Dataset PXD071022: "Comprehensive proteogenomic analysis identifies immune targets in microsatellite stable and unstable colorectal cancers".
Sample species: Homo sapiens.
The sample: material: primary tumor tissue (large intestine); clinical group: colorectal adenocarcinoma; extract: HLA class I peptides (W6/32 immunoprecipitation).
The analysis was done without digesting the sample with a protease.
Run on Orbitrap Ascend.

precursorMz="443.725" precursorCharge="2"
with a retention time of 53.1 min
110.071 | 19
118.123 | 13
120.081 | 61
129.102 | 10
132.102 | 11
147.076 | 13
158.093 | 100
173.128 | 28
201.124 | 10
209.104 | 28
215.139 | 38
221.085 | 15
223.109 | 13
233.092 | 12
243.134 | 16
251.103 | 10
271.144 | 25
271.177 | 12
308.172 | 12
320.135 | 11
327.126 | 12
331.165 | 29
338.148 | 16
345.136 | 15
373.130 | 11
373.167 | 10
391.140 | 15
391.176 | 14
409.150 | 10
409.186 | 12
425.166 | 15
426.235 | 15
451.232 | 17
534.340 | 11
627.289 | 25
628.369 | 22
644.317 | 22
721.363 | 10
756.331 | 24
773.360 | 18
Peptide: LEAHVNGF, probability 99%
Modifications: none; Chemical formula: C40H59N11O12; Protein match: FACT complex subunit SPT16 (SUPT16H, Q9Y5B9); Protein positions: 680-687; Species: Homo sapiens; Precursor neutral mass: 885.435 Da
Fragment matches: Imm-H = 110.071, Imm-F = 120.081, a2 = 215.139, y2 = 223.109, b2 = 243.134, internal-AHV = 308.172, internal-EAH-H2O = 320.135, internal-EAH = 338.148, b4 = 451.232, y6-NH3 = 627.289, y6 = 644.317, b7 = 721.363, y7-NH3 = 756.331, y7 = 773.360